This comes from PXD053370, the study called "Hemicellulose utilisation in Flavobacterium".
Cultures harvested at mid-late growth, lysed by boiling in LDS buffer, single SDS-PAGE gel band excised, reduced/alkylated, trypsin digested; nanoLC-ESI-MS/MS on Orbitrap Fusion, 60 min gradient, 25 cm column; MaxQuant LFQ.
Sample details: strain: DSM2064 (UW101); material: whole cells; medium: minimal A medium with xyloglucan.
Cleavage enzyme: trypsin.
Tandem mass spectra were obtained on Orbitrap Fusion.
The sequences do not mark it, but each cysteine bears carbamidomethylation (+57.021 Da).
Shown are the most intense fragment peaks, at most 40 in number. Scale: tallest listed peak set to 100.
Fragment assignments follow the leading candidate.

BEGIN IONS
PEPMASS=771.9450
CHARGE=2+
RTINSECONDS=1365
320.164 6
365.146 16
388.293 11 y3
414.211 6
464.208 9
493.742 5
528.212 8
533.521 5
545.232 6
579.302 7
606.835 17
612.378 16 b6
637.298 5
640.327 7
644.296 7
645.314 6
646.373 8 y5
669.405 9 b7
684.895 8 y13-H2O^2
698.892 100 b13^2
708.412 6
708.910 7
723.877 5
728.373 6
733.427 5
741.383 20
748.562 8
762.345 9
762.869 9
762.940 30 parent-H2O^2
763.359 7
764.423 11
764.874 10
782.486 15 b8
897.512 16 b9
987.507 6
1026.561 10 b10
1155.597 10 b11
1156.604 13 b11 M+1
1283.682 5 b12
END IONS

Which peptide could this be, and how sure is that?
RAASIIGIDEEKIK
Est. probability: 99%